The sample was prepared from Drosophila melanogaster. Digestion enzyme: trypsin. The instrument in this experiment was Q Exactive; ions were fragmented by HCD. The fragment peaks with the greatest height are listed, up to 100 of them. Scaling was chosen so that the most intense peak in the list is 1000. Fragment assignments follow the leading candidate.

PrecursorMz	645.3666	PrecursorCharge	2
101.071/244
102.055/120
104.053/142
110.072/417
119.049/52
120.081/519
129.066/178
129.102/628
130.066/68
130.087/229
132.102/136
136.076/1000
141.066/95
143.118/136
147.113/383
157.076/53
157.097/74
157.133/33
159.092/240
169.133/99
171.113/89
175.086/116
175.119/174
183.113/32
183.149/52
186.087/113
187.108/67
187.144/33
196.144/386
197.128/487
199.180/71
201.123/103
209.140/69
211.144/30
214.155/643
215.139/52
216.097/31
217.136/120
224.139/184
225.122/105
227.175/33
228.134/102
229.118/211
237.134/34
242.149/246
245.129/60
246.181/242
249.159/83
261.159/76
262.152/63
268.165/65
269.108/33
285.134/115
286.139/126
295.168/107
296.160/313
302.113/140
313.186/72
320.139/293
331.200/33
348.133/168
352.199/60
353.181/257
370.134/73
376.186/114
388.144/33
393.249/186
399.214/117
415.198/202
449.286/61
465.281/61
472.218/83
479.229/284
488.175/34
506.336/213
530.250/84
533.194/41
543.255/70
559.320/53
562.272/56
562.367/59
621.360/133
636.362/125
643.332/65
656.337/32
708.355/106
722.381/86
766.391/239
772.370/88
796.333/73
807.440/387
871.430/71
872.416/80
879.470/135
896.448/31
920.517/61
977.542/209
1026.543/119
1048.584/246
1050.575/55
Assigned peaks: 147.113: y1 +K | 246.181: y2 +V | 393.249: y3 +F | 506.336: y4 +L | 621.360: y5 +D | 807.440: y6 +W | 920.517: y7 +L | 977.542: y8 +G | 1048.584: y9 +A | 242.149: b2 +QL | 313.186: b3 +A | 129.102: y1-18 | 130.087: y1-17 | 224.139: b2-18 | 225.122: b2-17 | 296.160: b3-17 | 352.199: b4-18 | 353.181: b4-17 | 465.281: b5-18 | 766.391: b7-18 | 879.470: b8-18 | 1026.543: b9-18 | 101.071: a1 | 214.155: a2 | 636.362: prec-18^2+ | 376.186: internal DLF | 415.198: internal LWD | 472.218: internal GLWD | 120.081: imm. F | 159.092: imm. W
Peptide matches:
#1 QLAGLWDLFVK, probability 0.99
Modified residues: none; Chemical formula: C63H96N14O15; Mass error: +0.5 ppm; Matched intensity: 46%; Bonds covered: 9 of 10